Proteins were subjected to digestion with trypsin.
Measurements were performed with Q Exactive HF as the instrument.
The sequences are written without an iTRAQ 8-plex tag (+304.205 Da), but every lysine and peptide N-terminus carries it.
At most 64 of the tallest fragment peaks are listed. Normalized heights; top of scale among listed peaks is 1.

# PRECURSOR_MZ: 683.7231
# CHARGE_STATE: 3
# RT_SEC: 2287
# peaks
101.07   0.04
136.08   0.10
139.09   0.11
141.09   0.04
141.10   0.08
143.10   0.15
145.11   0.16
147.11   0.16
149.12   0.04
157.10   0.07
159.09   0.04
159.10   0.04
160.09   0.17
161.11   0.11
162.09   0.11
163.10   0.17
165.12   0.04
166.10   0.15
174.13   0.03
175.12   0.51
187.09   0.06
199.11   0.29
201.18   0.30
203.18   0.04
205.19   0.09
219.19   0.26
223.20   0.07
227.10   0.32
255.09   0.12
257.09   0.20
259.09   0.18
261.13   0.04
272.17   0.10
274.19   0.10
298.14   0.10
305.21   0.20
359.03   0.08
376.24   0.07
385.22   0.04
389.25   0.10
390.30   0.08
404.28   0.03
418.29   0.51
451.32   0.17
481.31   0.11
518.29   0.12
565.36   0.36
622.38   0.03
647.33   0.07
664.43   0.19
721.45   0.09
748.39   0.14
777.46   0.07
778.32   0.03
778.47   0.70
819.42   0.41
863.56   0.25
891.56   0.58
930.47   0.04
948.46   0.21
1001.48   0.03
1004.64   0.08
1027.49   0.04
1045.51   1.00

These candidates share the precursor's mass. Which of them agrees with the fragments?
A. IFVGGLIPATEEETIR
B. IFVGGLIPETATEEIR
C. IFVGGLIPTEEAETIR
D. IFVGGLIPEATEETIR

D, IFVGGLIPEATEETIR.

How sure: 99%
Identified fragments:
157.10: int. VG
175.12: y1+
199.11: int. PE-CO
227.10: int. PE
259.09: int. EE
298.14: int. PEA
305.21: whole tag
389.25: y3+
390.30: a1+
418.29: b1+
518.29: y4+
565.36: b2+
647.33: y5+
664.43: b3+
721.45: b4+
748.39: y6+
778.47: b5+
819.42: y7+
863.56: a6+
891.56: b6+
948.46: y8+
1004.64: b7+
1027.49: y9-H2O+
1045.51: y9+